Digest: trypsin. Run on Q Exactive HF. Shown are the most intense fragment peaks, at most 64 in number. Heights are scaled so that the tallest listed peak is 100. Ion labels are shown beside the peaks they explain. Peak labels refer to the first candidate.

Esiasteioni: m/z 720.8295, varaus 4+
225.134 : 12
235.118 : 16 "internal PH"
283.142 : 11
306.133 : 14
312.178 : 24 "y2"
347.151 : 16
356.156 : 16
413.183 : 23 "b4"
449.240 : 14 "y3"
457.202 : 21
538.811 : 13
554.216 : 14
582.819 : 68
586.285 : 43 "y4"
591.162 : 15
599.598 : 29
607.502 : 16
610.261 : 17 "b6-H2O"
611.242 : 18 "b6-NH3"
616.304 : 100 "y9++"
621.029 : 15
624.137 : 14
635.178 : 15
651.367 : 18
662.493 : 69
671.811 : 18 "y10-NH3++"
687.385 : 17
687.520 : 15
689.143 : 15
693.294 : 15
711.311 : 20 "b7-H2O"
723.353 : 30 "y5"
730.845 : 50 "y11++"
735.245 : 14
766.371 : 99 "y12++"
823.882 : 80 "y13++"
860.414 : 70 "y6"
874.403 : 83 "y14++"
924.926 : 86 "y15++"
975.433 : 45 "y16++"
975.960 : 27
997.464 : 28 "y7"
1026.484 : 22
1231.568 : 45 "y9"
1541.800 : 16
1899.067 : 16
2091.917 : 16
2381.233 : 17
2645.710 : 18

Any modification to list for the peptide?
Nope.

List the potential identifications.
{"PSNNNTTTTTTTDATQPHHHHHHHR": "firm, 99%"}